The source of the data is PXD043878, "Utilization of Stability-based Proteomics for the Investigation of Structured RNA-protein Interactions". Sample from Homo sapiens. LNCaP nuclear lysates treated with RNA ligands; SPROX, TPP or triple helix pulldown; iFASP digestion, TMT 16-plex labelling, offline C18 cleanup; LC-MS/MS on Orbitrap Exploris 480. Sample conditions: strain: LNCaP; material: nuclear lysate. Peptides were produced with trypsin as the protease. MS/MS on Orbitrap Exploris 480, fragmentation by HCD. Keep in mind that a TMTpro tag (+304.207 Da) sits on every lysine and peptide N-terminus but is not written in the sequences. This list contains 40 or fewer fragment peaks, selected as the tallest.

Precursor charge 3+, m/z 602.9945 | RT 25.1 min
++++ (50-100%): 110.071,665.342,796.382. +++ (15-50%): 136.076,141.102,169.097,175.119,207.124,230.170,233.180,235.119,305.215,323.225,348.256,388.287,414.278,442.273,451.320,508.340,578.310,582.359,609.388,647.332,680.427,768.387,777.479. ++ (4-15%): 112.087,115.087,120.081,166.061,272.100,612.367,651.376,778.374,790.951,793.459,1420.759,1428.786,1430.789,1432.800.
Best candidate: TGN[+0.9840]SMPHPATGK (strong)
Modified residues: deamidation on N3; Molecular formula: C65[13C]14H129N17[15N]4O24S; Calculated mass: 1805.9591 Da; Error: +1.4 ppm; Backbone bonds with an ion: 8 of 11; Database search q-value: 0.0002; Protein match: Treacle protein (TCOF1, Q13428); Species: Homo sapiens; Neutral mass: 1805.962 Da; Order not shown by the fragments: T1-N3, P6-H7
Fragment ions:
* 110.071 = H immonium
* 141.102 = internal PA-CO
* 169.097 = internal PA
* 207.124 = internal PH-CO
* 235.119 = internal PH
* 305.215 = intact tag
* 451.320 = y1
* 508.340 = y2
* 578.310 = b3
* 609.388 = y3
* 647.332 = b4-H2O
* 665.342 = b4
* 680.427 = y4
* 768.387 = a5
* 777.479 = y5
* 778.374 = b5-H2O
* 796.382 = b5